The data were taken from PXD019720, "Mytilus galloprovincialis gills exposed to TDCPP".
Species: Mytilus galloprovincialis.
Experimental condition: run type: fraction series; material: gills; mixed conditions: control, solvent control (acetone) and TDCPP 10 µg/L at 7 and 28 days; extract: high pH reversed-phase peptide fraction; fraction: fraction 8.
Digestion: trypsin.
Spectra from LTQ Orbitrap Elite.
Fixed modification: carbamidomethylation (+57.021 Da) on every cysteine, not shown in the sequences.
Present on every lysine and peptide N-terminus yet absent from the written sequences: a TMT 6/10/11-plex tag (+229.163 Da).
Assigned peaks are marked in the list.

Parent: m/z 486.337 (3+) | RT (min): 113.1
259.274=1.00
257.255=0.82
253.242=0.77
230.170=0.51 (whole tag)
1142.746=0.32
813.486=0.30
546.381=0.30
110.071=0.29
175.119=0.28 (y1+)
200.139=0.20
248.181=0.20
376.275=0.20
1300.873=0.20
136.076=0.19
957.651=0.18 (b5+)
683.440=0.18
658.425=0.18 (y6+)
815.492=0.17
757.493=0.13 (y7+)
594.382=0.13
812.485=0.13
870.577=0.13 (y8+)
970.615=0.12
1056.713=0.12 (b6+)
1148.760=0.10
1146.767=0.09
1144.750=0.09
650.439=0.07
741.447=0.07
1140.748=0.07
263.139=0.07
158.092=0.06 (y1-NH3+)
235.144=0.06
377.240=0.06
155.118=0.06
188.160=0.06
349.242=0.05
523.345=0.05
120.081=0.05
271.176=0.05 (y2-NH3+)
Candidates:
1) KIVSAVLLR | 90%
Molecular formula: C62[13C]8H127N15[15N]2O15; Calculated mass: 1455.9907 Da; Bond coverage: 6 of 8; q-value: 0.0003; Species: Mytilus galloprovincialis; Residues whose order the peaks leave open: S4-A5